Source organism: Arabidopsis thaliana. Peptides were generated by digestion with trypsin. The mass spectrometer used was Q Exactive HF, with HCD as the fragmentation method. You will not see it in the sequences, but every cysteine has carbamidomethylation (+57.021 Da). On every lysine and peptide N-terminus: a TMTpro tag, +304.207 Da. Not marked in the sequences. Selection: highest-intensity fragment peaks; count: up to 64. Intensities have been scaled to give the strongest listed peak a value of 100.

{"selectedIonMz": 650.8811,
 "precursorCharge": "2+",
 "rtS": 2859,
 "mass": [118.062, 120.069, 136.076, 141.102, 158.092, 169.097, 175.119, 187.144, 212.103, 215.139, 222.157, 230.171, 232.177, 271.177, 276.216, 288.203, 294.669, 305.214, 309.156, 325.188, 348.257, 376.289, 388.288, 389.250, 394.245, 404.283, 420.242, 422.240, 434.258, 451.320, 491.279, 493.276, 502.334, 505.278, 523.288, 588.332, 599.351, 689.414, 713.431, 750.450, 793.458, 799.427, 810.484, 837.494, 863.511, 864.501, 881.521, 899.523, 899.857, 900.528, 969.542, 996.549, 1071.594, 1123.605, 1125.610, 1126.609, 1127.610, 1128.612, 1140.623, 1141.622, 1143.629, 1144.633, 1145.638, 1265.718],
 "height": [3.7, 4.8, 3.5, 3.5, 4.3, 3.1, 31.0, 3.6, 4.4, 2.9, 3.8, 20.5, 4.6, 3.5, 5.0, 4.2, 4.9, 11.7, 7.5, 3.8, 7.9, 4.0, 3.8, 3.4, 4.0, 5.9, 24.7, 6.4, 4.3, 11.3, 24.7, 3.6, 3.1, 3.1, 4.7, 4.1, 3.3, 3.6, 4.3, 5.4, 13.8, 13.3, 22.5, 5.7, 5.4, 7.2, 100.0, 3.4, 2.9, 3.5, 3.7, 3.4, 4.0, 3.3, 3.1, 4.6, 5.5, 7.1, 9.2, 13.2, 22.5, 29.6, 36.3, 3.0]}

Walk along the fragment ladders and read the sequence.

At charge 2+, a precursor m/z of 650.8811 gives a neutral mass of 1299.748 Da.

y ladder (C-terminus first), start = water + proton (19.018):
y1 175.119: +156.101 = R
y2 288.203: +113.084 = L/I
y3 389.250: +101.047 = T
y4 502.334: +113.084 = L/I
y6 713.431: +211.097 = maybe N + P; order not shown
y7 810.484: +97.053 = P
y8 881.521: +71.037 = A
Gap from the last y ion to MH+: 419.23 = D with the terminal +304.21

We read the b series from the N-terminus, starting from a proton (1.007):
b1 420.242: +419.235 = D with the terminal +304.21
b2 491.279: +71.037 = A
b3 588.332: +97.053 = P
b5 799.427: +211.095 = maybe N + P; order not shown

These steps get as far as DAP[211.095 Da]LTLR, leaving the gaps open. Read L as L or I.

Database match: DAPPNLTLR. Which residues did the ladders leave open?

211.095 = PN (calculated 211.096)
Calculated mass 1299.747 Da; observed 1299.748 Da.

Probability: 99%
Assignments: 141.102 is AP-CO internal; 158.092 is y1-NH3; 169.097 is AP internal; 175.119 is y1; 187.144 is LT-CO internal; 212.103 is PN internal; 215.139 is LT internal; 271.177 is y2-NH3; 288.203 is y2; 305.214 is cleaved tag; 309.156 is PPN internal; 325.188 is PNL internal; 389.250 is y3; 420.242 is b1; 422.240 is PPNL internal; 491.279 is b2; 502.334 is y4; 523.288 is PPNLT internal; 588.332 is b3; 599.351 is y5-NH3; 713.431 is y6; 793.458 is y7-NH3; 799.427 is b5; 810.484 is y7; 863.511 is y8-H2O; 864.501 is y8-NH3; 881.521 is y8